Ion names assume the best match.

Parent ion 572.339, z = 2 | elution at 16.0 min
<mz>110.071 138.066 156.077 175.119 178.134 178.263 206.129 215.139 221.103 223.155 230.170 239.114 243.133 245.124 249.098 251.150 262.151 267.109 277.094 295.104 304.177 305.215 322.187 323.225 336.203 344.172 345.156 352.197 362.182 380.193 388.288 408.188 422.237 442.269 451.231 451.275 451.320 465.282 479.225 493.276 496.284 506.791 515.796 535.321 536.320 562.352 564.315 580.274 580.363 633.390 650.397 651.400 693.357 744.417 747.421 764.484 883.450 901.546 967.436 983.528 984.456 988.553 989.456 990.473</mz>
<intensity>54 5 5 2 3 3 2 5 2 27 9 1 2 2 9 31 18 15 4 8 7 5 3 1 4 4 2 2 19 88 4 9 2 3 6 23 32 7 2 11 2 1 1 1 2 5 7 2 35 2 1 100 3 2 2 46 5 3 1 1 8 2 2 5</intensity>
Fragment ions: H immonium at 110.071, a_2 at 215.139, internal HL-28 at 223.155, internal EH-28 at 239.114, b_2 at 243.133, internal EH-18 at 249.098, internal HL at 251.150, internal EH at 267.109, whole tag at 305.215, internal HLA at 322.187, a_3 at 352.197, b_3-18 at 362.182, b_3 at 380.193, y_5-18^2 at 442.269, internal EHLA at 451.231, y_5^2 at 451.275, y_1 at 451.320, a_4 at 465.282, b_4 at 493.276, y_6-18^2 at 506.791, y_6^2 at 515.796, a_5 at 536.320, y_2-18 at 562.352, b_5 at 564.315, y_2 at 580.363, y_3-18 at 633.390, y_3 at 651.400, b_6 at 693.357, y_4 at 764.484, y_5 at 901.546
Sequence: LEHLAEK[+304.2071] [0.99]
Chemical formula: C45[13C]7H87N11[15N]2O15
Backbone bonds with an ion: 6 of 6
Species: Mus musculus

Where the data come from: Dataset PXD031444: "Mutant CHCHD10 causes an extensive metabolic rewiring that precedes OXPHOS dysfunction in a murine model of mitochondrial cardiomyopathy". Material from Mus musculus was analysed. Experimental condition: material: heart. Digestion was done with trypsin. The mass spectrometer used was Orbitrap Fusion Lumos, with HCD as the fragmentation method.